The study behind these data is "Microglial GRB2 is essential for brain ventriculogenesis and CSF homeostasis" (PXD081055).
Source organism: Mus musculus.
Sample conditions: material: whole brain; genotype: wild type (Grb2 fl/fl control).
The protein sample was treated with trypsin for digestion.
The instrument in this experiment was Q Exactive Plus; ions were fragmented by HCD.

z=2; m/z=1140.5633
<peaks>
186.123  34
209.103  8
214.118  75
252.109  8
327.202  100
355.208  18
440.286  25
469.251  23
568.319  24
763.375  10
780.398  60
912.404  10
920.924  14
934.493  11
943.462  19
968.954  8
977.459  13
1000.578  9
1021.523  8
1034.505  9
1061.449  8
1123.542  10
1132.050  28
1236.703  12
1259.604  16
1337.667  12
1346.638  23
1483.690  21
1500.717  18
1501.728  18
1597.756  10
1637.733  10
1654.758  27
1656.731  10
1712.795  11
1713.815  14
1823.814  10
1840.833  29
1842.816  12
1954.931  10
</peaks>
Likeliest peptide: NVIIWGNHSSTQYPDVNHAK (near certain)
Mods: none
Molecular formula: C101H150N30O31
Calculated monoisotopic mass: 2279.1083 Da
Mass error: +1.6 ppm
Intensity explained: 88%
Neutral mass: 2279.112 Da
Fragment matches:
<peaks>
186.123  34 <a2>
209.103  8 <internal HA>
214.118  75 <b2>
252.109  8 <internal NH>
327.202  100 <b3>
355.208  18 <y3>
440.286  25 <b4>
469.251  23 <y4>
568.319  24 <y5>
763.375  10 <y7-NH3>
780.398  60 <y7>
912.404  10 <y16-NH3++>
920.924  14 <y16++>
934.493  11 <b8>
943.462  19 <y8>
968.954  8 <y17-NH3++>
977.459  13 <y17++>
1000.578  9 <unassigned>
1021.523  8 <b9>
1034.505  9 <unassigned>
1061.449  8 <unassigned>
1123.542  10 <unassigned>
1132.050  28 <parent-NH3++>
1236.703  12 <unassigned>
1259.604  16 <y11>
1337.667  12 <b12>
1346.638  23 <y12>
1483.690  21 <y13>
1500.717  18 <b13>
1501.728  18 <b13 M+1>
1597.756  10 <b14>
1637.733  10 <y15-NH3>
1654.758  27 <y15>
1656.731  10 <unassigned>
1712.795  11 <b15>
1713.815  14 <unassigned>
1823.814  10 <y16-NH3>
1840.833  29 <y16>
1842.816  12 <unassigned>
1954.931  10 <unassigned>
</peaks>